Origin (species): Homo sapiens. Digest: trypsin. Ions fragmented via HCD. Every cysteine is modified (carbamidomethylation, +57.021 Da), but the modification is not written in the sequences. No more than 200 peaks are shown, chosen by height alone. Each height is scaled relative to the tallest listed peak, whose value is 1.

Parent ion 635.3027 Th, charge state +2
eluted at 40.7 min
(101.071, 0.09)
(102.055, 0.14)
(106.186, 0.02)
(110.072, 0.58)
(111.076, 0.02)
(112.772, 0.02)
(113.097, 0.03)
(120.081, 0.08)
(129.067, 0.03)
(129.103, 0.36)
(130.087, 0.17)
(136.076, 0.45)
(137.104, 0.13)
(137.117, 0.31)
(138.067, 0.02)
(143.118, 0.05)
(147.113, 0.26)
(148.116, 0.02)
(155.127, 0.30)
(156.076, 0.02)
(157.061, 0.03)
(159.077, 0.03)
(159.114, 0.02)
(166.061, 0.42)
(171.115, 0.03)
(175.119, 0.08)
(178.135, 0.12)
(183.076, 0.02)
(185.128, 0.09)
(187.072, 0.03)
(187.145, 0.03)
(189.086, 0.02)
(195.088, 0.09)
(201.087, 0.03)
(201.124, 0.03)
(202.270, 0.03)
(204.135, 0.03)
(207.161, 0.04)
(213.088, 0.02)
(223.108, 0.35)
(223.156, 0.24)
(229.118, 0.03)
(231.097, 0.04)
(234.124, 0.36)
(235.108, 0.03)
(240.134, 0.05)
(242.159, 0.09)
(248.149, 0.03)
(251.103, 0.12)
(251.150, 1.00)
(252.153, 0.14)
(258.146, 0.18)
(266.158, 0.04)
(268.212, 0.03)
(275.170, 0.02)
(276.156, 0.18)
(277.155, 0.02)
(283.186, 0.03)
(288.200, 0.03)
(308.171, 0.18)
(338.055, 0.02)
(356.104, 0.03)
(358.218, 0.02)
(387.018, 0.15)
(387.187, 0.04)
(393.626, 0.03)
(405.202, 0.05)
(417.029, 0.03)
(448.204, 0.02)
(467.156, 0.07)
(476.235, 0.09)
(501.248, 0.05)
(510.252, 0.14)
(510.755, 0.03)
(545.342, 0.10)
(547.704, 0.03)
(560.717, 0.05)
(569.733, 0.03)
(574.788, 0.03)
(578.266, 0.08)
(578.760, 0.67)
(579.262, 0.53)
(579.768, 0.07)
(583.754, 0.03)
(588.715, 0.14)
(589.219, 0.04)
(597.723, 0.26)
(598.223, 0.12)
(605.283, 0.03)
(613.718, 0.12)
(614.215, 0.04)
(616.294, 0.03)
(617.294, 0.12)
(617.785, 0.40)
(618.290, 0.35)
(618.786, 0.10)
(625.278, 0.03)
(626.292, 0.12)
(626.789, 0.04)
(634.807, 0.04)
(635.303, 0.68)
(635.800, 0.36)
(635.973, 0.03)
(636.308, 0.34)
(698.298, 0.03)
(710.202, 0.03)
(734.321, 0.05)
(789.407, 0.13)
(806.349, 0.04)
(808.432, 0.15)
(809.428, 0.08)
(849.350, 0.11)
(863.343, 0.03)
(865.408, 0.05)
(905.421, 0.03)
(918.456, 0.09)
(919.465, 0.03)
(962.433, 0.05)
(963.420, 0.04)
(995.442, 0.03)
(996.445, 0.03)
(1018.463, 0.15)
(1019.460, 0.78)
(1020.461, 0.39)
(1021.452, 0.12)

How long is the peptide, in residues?
Residue count: 11.

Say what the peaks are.
147.11: y1 +K | 276.16: y2 +Q(+0.98) | 405.20: y3 +E | 476.24: y4 +A | 605.28: y5 +E | 734.32: y6 +E | 849.35: y7 +D | 962.43: y8 +L | 1019.46: y9 +G | 578.76: y10++ +H | 251.15: b2 +LH | 308.17: b3 +G | 865.41: b8 | 129.10: y1-H2O | 130.09: y1-NH3 | 258.15: y2-H2O | 387.19: y3-H2O | 223.16: a2 | 626.29: p-H2O++ | 635.30: p++ | 102.06: E immonium | 110.07: H immonium | 111.08: H immonium isotope | 148.12: y1 isotope | 252.15: b2 isotope | 579.26: y10++ isotope | 579.77: y10++ 2nd isotope | 626.79: p-H2O++ isotope | 635.80: p++ isotope | 636.31: p++ 2nd isotope | 1020.46: y9 isotope

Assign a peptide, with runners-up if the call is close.
LHGLDEEAEQ(+0.98)K
ID confidence: firm, 99%

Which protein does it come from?
DNA replication licensing factor MCM4 (MCM4, P33991), residues 429 to 439.